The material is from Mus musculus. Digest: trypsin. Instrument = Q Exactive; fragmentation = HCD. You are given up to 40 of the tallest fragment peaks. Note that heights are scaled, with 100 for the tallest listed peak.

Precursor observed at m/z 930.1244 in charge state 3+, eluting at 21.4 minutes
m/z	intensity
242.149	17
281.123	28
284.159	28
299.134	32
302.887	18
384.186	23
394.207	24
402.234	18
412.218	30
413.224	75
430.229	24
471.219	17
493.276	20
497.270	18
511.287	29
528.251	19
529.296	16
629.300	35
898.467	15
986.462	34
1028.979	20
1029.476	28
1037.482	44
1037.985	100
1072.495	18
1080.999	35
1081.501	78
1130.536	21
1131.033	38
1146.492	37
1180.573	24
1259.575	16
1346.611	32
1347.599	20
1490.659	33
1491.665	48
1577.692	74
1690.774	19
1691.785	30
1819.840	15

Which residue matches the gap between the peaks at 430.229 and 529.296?
The spacing comes out at 99.067. That corresponds to valine (V), residue mass 99.068.

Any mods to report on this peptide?
Yes, it has carbamidomethylation on C19.

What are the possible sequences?
#1 GASTLVVSPSAQLSGSSLC[+57.0215]GSNVTDHTR: 99%

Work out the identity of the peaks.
{"242.149": "int(QL)", "284.159": "int(VSP)", "299.134": "b4-H2O", "384.186": "int(PSAQ)", "402.234": "a5", "412.218": "b5-H2O", "413.224": "y3", "430.229": "b5", "497.270": "int(PSAQL)", "511.287": "b6-H2O", "528.251": "y4", "529.296": "b6", "629.300": "y5", "986.462": "y9", "1037.482": "y20^2", "1037.985": "y20^2 isotope", "1080.999": "y21^2", "1081.501": "y21^2 isotope", "1130.536": "y22^2", "1131.033": "y22^2 isotope", "1146.492": "y10", "1259.575": "y11", "1346.611": "y12", "1490.659": "y14", "1491.665": "y14 isotope", "1577.692": "y15", "1690.774": "y16", "1691.785": "y16 isotope"}

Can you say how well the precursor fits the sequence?
Referenced to the computed m/z of 930.1225, the error is +2.0 ppm.

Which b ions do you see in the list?
b5 and b6.

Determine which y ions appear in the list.
y3, y4, y5, y9, y10, y11, y12, y14, y15, y16, y20, y21 and y22.

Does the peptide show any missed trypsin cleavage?
No.